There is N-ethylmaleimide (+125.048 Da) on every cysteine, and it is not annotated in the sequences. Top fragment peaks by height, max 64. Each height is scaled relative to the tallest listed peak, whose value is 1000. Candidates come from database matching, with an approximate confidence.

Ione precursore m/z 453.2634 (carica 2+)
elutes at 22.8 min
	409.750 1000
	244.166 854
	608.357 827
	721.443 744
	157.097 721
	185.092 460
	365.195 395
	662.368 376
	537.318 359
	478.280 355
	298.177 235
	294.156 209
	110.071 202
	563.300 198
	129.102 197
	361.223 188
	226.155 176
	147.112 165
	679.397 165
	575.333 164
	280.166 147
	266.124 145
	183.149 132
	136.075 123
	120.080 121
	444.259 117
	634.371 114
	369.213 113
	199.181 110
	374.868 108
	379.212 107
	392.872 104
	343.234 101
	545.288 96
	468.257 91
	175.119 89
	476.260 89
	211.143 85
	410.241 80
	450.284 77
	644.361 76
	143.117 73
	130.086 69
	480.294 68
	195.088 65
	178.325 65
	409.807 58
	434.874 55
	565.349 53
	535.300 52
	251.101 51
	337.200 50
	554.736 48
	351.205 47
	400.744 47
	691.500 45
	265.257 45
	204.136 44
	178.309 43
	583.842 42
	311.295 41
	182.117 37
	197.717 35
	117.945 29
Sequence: SPLAGHVPK
Assignment confidence: secure, 99%
Next best: none
Modifications: none | Molecular formula: C41H68N12O11 | Calculated monoisotopic mass: 904.5131 Da | Precursor mass error: -0.9 ppm | Residues the ladder does not order: none
What each peak is: 110.07 (imm H) | 129.10 (y1-H2O) | 130.09 (y1-NH3) | 147.11 (y1) | 157.10 (a2) | 183.15 (internal-PL-CO) | 185.09 (b2) | 195.09 (internal-GH) | 211.14 (internal-PL) | 226.16 (y2-H2O) | 244.17 (y2) | 266.12 (internal-AGH) | 280.17 (b3-H2O) | 294.16 (internal-GHV) | 298.18 (b3) | 343.23 (y3) | 351.21 (b4-H2O) | 361.22 (y7++) | 365.20 (internal-AGHV) | 369.21 (b4) | 379.21 (internal-LAGH) | 409.75 (y8++) | 444.26 (p-H2O++) | 476.26 (internal-PLAGH) | 480.29 (y4) | 535.30 (a6) | 537.32 (y5) | 545.29 (b6-H2O) | 563.30 (b6) | 575.33 (internal-PLAGHV) | 608.36 (y6) | 634.37 (a7) | 644.36 (b7-H2O) | 662.37 (b7) | 721.44 (y7)

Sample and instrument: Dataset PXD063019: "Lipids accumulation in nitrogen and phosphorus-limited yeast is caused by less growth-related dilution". Species in the dataset: Yarrowia lipolytica and Rhodotorula toruloides. Conditions of this sample: strain: IFO0880; material: cells; method: label-free data-dependent acquisition, Orbitrap Fusion Lumos. The proteins underwent trypsin digestion. Ions fragmented via HCD.